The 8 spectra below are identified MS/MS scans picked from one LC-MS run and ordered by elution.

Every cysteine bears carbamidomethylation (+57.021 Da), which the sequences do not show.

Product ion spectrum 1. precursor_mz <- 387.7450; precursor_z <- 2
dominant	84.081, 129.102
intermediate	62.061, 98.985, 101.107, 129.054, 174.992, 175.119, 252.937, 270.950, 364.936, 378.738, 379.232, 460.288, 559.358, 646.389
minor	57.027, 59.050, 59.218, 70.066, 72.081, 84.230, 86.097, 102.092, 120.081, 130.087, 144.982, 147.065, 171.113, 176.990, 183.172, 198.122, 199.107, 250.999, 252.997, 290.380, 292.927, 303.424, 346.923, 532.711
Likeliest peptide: KSVATIR - very strong, 99%
Modified residues: none
Monoisotopic mass: 773.4759 Da
Cleavages seen: 4 of 6
Protein match: Transketolase (BATR1942_06975, A0ABM5LWU4)
Neutral mass: 773.475 Da
Labelled peaks:
  72.08 immonium V
  84.08 immonium K-NH3
  86.10 immonium L/I
  101.11 a1+
  175.12 y1+
  198.12 b2-H2O+
  199.11 b2-NH3+
  378.74 precursor-H2O++
  379.23 precursor-NH3++
  460.29 y4+
  559.36 y5+
  646.39 y6+

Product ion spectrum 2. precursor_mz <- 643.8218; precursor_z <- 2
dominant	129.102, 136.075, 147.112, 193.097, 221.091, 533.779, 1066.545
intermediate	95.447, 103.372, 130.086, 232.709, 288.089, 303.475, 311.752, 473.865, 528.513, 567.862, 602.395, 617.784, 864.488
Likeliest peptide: GYSDFDKGAAKK - strong, 90%
Modified residues: none
Monoisotopic mass: 1285.6303 Da
Cleavages seen: 4 of 11
Protein match: Dehydrogenase (BATR1942_18190, A0ABM5M369)
Neutral mass: 1285.629 Da
Labelled peaks:
  129.10 y1-H2O+
  130.09 y1-NH3+
  136.08 immonium Y
  147.11 y1+
  193.10 a2+
  221.09 b2+
  533.78 y10++
  602.40 y6+
  864.49 y8+
  1066.55 y10+

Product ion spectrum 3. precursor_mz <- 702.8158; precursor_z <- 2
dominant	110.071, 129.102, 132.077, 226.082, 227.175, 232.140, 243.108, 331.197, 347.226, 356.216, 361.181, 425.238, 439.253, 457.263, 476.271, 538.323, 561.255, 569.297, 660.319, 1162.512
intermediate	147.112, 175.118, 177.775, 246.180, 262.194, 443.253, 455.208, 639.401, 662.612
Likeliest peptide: NQGGDSSVVDDPSK - strong, 90%
Modified residues: none
Monoisotopic mass: 1403.6165 Da
Cleavages seen: 5 of 13
Protein match: Pyrimidine-nucleoside phosphorylase (BATR1942_17740, A0ABM5M2R0)
Neutral mass: 1403.617 Da
Labelled peaks:
  129.10 y1-H2O+
  147.11 y1+
  226.08 b2-NH3+
  243.11 b2+
  331.20 y3+
  561.26 y5+
  660.32 y6+
  1162.51 y12+

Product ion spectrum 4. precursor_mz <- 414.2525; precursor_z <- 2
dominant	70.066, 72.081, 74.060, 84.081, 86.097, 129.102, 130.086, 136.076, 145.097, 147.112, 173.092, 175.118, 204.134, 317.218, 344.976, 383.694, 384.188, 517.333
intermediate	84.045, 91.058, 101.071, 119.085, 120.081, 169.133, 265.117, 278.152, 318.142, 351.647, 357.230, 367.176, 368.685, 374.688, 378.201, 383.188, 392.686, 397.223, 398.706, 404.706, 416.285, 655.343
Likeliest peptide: NPVTVIGK - very strong, 99%
Modified residues: none
Monoisotopic mass: 826.4913 Da
Cleavages seen: 6 of 7
Protein match: Transcriptional regulator (BATR1942_12430, A0ABM5M010)
Neutral mass: 826.490 Da
Labelled peaks:
  70.07 immonium P
  72.08 immonium V
  74.06 immonium T
  84.08 immonium K-NH3
  86.10 immonium L/I
  129.10 y1-H2O+
  130.09 y1-NH3+
  147.11 y1+
  204.13 y2+
  317.22 y3+
  357.23 y7++
  416.29 y4+
  517.33 y5+

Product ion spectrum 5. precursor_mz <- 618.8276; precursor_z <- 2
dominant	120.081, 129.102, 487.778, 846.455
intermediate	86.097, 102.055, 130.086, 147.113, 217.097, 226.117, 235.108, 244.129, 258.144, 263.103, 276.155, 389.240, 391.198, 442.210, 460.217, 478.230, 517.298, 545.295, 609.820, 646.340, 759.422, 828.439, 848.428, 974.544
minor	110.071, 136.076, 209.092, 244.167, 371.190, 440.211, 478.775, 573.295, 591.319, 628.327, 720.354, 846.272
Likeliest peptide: FDKSIEGALEK - very strong, 99%
Modified residues: none
Monoisotopic mass: 1235.6398 Da
Cleavages seen: 9 of 10
Protein match: Bifunctional cytochrome P450/NADPH--P450 reductase (BATR1942_01195, A0ABN3Z921)
Neutral mass: 1235.641 Da
Labelled peaks:
  86.10 immonium L/I
  102.06 immonium E
  120.08 immonium F
  129.10 y1-H2O+
  130.09 y1-NH3+
  147.11 y1+
  235.11 a2+
  244.13 internal DK
  258.14 y2-H2O+
  263.10 b2+
  276.16 y2+
  371.19 internal IEGA
  389.24 y3+
  391.20 b3+
  460.22 b4-H2O+
  478.23 b4+
  478.78 y9-H2O++
  487.78 y9++
  517.30 y5+
  545.30 y10++
  591.32 b5+
  609.82 precursor-H2O++
  628.33 y6-H2O+
  646.34 y6+
  720.35 b6+
  759.42 y7+
  828.44 y8-H2O+
  846.46 y8+
  974.54 y9+

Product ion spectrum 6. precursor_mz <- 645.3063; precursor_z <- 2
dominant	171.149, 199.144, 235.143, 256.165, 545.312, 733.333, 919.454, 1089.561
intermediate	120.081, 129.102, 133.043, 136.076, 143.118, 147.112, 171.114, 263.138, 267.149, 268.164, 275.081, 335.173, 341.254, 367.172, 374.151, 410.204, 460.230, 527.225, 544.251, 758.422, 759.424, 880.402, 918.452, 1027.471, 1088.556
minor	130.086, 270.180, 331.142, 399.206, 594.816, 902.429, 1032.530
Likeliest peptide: YVFFPADDSTK - strong, 90%
Modified residues: none
Monoisotopic mass: 1288.5976 Da
Cleavages seen: 4 of 10
Protein match: Lipoprotein (BATR1942_00845, A0ABM5LTH2)
Neutral mass: 1288.598 Da
Labelled peaks:
  120.08 immonium F
  129.10 y1-H2O+
  130.09 y1-NH3+
  136.08 immonium Y
  147.11 y1+
  235.14 a2+
  263.14 b2+
  367.17 y7++
  410.20 b3+
  733.33 y7+
  880.40 y8+
  1027.47 y9+
Likely co-fragmented peptide: VVGLCNVPIGMK (2+), giving b2+ 199.14, b3+ 256.17, y3+ 335.17, y5+ 545.31, y7+ 758.42, y8+ 918.45, y10+ 1088.56

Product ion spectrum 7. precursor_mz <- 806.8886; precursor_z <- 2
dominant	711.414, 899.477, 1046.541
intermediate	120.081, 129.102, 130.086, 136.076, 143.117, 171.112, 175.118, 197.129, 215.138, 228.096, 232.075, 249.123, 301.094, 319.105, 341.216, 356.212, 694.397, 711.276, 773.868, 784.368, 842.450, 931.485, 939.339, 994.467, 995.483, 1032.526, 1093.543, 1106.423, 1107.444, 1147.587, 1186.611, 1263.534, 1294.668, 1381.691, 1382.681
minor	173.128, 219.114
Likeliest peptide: ACSFTFGMPPAATVR - strong, 90%
Modified residues: only the fixed ones
Monoisotopic mass: 1611.7538 Da
Cleavages seen: 8 of 14
Protein match: Probable nitronate monooxygenase (BATR1942_13470, A0ABN3ZDC5)
Neutral mass: 1611.763 Da
Labelled peaks:
  120.08 immonium F
  175.12 y1+
  232.08 b2+
  249.12 internal FT
  301.09 b3-H2O+
  319.11 b3+
  356.21 y7++
  694.40 y7-NH3+
  711.41 y7+
  842.45 y8+
  899.48 y9+
  1046.54 y10+
  1147.59 y11+
  1294.67 y12+
  1381.69 y13+

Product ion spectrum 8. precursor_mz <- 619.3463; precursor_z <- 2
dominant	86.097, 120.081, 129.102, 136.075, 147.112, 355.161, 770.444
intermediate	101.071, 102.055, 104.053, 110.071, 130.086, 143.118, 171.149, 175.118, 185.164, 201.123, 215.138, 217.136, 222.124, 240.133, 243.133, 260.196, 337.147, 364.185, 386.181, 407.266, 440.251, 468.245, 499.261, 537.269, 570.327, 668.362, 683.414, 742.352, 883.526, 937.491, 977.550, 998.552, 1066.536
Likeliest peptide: (-17.03)-QKDLSLYFLK - very strong, 99%
Modified residues: cyclisation to pyroglutamate on the N-terminus
Monoisotopic mass: 1236.6754 Da
Cleavages seen: 8 of 9
Protein match: Metal-dependent carboxypeptidase (BATR1942_08895, A0ABN3ZD92)
Neutral mass: 1236.678 Da
Labelled peaks:
  86.10 immonium L/I
  101.07 immonium Q
  120.08 immonium F
  129.10 y1-H2O+
  130.09 y1-NH3+
  136.08 immonium Y
  147.11 y1+
  201.12 internal LS
  222.12 b2-H2O+
  240.13 b2+
  260.20 y2+
  337.15 b3-H2O+
  355.16 b3+
  364.19 internal SLY
  407.27 y3+
  440.25 a4+
  468.25 b4+
  537.27 b5-H2O+
  570.33 y4+
  668.36 b6+
  683.41 y5+
  770.44 y6+
  883.53 y7+
  998.55 y8+

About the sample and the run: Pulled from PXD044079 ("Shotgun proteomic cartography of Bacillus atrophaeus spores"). The sample analysed here came from Bacillus atrophaeus ATCC 9372. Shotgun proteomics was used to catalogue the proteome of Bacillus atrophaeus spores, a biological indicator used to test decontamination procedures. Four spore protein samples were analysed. Experimental condition: strain: ATCC 9372; material: spores; extract: SDS-PAGE single band, trypsin digest. enzyme=trypsin. Instrument | Q Exactive HF.